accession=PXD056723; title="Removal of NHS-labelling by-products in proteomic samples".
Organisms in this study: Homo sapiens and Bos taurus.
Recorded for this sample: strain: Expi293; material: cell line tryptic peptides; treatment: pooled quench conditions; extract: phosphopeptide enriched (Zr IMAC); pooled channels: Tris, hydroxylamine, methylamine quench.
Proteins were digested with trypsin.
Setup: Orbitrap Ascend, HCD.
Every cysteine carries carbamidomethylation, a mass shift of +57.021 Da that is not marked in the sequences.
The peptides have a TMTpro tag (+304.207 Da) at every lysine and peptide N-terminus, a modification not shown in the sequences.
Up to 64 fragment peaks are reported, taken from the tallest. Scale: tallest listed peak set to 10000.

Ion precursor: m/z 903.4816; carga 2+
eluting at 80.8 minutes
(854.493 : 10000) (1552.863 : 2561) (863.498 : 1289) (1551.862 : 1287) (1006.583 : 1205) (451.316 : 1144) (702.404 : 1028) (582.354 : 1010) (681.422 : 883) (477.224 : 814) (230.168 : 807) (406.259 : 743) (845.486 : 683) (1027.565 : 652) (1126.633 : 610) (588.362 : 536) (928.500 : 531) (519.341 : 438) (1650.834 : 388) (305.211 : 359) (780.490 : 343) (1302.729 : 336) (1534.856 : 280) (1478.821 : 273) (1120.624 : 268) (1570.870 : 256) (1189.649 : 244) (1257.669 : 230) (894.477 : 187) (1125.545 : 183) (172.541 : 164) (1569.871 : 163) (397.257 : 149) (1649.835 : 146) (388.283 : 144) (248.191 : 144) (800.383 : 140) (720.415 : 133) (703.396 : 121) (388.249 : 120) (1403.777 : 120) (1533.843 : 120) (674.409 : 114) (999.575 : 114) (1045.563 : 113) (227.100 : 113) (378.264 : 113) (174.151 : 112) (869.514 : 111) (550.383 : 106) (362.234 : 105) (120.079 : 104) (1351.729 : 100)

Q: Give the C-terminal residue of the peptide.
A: K, that is, lysine.

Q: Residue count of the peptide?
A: It has 10 residues.

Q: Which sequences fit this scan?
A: TIS[+79.9663]NPEVVMK (confidence 0.99)

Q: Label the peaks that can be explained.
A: 227.10 (internal-PE), 305.21 (cleaved tag), 378.26 (a1), 406.26 (b1), 451.32 (y1), 519.34 (b2), 582.35 (y2), 588.36 (b3-H3PO4), 681.42 (y3), 702.40 (b4-H3PO4), 780.49 (y4), 800.38 (b4), 854.49 (precursor-H3PO4 2+), 894.48 (precursor-H2O 2+), 928.50 (b6-H3PO4), 1006.58 (y6), 1027.57 (b7-H3PO4), 1120.62 (y7), 1125.55 (b7), 1126.63 (b8-H3PO4), 1189.65 (y8-H3PO4), 1257.67 (b9-H3PO4), 1302.73 (y9-H3PO4)

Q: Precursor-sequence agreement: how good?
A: m/z (calc) = 903.4900; error = -9.3 ppm.